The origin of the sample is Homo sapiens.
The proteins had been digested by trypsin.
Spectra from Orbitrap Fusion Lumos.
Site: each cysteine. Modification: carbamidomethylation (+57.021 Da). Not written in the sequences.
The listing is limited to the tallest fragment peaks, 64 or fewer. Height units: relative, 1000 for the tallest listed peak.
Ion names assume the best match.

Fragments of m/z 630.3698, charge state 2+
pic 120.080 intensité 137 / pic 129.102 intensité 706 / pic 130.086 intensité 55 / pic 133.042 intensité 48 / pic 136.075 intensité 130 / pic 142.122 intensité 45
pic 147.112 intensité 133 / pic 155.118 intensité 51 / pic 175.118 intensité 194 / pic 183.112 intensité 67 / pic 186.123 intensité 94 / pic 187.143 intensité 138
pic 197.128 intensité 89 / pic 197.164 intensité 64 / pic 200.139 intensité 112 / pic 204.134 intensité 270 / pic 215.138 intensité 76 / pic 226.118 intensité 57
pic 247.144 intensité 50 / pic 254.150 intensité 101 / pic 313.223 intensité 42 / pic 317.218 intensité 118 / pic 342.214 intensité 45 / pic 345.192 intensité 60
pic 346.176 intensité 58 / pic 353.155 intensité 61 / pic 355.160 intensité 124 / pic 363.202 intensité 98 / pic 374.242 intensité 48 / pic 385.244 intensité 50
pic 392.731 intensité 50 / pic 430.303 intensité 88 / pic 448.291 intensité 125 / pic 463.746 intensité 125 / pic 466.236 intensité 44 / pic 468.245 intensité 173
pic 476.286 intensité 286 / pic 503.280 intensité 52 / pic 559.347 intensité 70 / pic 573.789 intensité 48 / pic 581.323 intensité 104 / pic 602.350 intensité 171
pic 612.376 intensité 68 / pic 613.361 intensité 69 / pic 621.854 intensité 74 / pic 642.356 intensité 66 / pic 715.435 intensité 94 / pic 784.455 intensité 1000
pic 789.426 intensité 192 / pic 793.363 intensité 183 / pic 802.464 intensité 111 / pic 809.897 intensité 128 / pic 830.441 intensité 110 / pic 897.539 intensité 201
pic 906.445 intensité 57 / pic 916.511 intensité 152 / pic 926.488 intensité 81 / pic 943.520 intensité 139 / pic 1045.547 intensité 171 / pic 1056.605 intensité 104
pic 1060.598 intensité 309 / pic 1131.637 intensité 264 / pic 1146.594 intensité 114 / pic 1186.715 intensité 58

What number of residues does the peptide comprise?
Residues: 11.

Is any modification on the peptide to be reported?
None.

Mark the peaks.
- 147.112: y1+ +K
- 204.134: y2+ +G
- 317.218: y3+ +L
- 430.303: y4+ +L
- 559.347: y5+ +E
- 784.455: y7+ +PQ
- 392.731: y7++
- 897.539: y8+ +L
- 1060.598: y9+ +Y
- 1131.637: y10+ +A
- 200.139: b2+ +KA
- 363.202: b3+ +Y
- 476.286: b4+ +L
- 830.441: b7+ +PQE
- 943.520: b8+ +L
- 1056.605: b9+ +L
- 129.102: y1-H2O+
- 130.086: y1-NH3+
- 186.123: y2-H2O+
- 183.112: b2-NH3+
- 345.192: b3-H2O+
- 346.176: b3-NH3+
- 926.488: b8-NH3+
- 448.291: a4+
- 621.854: parent-NH3++
- 226.118: internal PQ
- 355.160: internal PQE
- 468.245: internal LPQE
- 136.075: Y immonium

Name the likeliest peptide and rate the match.
KAYLPQELLGK
Estimated probability: 0.99
Looks chimeric with: ITENSIVENLK (2+, m/z 630.34): b2+ 215.138, y4+ 503.280, y5+ 602.350, y6+ 715.435, y7+ 802.464, y8+ 916.511, y9+ 1045.547, y10+ 1146.594